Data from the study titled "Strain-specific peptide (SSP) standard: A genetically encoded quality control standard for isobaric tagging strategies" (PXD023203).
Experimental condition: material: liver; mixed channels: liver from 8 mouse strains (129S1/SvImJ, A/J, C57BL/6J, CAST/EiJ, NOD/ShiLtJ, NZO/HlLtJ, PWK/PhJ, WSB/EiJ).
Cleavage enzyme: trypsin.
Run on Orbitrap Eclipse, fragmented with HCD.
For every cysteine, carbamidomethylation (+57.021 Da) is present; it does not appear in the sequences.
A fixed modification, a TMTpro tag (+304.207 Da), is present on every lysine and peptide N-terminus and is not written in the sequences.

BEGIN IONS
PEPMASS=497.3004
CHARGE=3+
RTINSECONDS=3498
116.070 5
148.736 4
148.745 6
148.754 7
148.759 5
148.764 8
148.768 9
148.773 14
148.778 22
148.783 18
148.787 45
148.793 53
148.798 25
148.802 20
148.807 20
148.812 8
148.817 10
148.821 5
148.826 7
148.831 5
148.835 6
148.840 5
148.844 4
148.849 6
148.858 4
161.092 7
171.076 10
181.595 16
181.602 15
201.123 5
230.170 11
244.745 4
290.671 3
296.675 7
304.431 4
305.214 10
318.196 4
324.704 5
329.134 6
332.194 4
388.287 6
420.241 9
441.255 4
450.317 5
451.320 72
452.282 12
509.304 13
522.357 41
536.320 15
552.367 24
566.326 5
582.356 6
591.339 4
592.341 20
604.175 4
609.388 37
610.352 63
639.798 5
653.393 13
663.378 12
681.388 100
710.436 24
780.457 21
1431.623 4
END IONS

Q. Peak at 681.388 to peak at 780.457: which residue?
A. Gap 99.069: valine (V), residue mass 99.068.

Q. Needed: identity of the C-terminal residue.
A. K, that is, lysine.

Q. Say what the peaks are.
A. 451.32: y(1) | 522.36: y(2) | 609.39: y(3) | 710.44: y(4) | 452.28: b(1) | 509.30: b(2) | 610.35: b(3) | 681.39: b(4) | 780.46: b(5) | 592.34: b(3)-H2O | 663.38: b(4)-H2O | 582.36: a(3) | 653.39: a(4) | 201.12: internal VT | 305.21: whole tag

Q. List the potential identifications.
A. FGTAVTSAK
Estimated confidence: 0.99

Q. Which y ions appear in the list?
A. y1, y2, y3 and y4.

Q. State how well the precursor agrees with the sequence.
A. The calculated m/z is 497.3005, so the error is -0.2 ppm.

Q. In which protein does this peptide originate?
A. Serine hydrolase BPHL (Bphl, Q8R164), residues 35 to 43.

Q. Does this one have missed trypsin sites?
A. It has none.